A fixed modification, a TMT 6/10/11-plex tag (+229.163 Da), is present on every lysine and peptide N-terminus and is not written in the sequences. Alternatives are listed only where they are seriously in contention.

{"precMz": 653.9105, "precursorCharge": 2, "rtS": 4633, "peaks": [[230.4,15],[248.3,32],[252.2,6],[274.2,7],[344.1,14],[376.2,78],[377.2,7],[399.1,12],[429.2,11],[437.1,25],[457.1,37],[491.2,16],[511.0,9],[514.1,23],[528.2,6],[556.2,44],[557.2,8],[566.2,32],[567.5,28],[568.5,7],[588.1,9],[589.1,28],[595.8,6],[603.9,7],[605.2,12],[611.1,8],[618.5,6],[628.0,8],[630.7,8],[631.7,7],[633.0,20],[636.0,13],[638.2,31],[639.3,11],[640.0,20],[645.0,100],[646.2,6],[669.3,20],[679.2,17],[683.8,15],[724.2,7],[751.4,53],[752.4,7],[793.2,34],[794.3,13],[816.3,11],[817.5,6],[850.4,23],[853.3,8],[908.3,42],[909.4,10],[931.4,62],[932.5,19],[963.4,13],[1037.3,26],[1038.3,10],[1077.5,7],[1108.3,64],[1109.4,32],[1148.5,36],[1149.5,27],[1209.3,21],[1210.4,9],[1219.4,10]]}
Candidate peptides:
1. NLVLFDK [0.99]
Modified residues: only the fixed ones
Chemical formula: C56[13C]8H105N11[15N]2O15
Precursor mass error: +0.2 ppm
Intensity explained: 44%
Protein match: Small ribosomal subunit protein eS25 (RPS25, P62851)
Location: 46-52
Taxon: Homo sapiens
Precursor neutral mass: 1305.806 Da
Cleavage: one end was not made by the enzyme
Peak labels: 376.2: y1, 491.2: y2, 638.2: y3, 751.4: y4, 850.4: y5, 963.4: y6, 344.1: b1, 457.1: b2, 556.2: b3, 669.3: b4, 816.3: b5, 931.4: b6, 429.2: a2, 528.2: a3, 645.0: p-H2O++, 377.2: y1 iso1, 557.2: b3 iso1, 639.3: y3 iso1, 752.4: y4 iso1, 817.5: b5 iso1, 932.5: b6 iso1

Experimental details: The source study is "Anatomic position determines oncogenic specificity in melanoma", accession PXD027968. Species sampled: Homo sapiens. Conditions of this sample: strain: WM3918; material: melanoma cells; genotype: CRKL overexpression; extract: anti-V5 immunoprecipitation; multiplexed groups: V5-tagged CRKL bait (6 replicates) and untagged CRKL control (5 replicates). The proteins underwent trypsin digestion. Data were collected with CID fragmentation on Orbitrap Fusion Lumos. Expect fragment mass errors of up to 0.5 m/z.